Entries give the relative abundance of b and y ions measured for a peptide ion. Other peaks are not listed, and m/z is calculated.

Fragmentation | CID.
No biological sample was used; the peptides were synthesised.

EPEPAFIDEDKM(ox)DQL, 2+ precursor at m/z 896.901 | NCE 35
356.145   1% [b3+]
375.187   2% [y3+]
505.211   3% [y8++]
522.223   4% [y4+]
524.235   1% [b5+]
635.287   7% [y10++]
636.293   2% [b11++]
650.318   15% [y5+]
671.304   4% [b6+]
709.811   2% [b12++]
719.332   86% [y12++]
765.345   23% [y6+]
767.324   30% [b13++]
784.388   16% [b7+]
831.354   21% [b14++]
832.380   7% [y14++]
1009.414   100% [y8+]
1028.457   3% [b9+]
1122.498   64% [y9+]
1143.484   4% [b10+]
1269.567   32% [y10+]
1271.579   3% [b11+]
1340.604   2% [y11+]
1418.614   1% [b12+]
1437.657   12% [y12+]
1533.641   4% [b13+]

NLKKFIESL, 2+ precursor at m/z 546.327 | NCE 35
219.134   41% [y2+]
228.134   22% [b2+]
348.177   7% [y3+]
356.229   4% [b3+]
432.763   30% [y7++]
437.263   19% [b7++]
461.261   4% [y4+]
480.779   37% [b8++]
484.324   11% [b4+]
608.329   7% [y5+]
631.393   15% [b5+]
736.424   59% [y6+]
744.477   41% [b6+]
864.519   100% [y7+]
873.519   44% [b7+]
960.551   4% [b8+]

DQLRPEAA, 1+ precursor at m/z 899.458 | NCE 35
387.187   5% [y4+]
513.278   15% [b4+]
656.373   3% [y6+]
739.373   20% [b6+]
784.431   100% [y7+]
810.410   7% [b7+]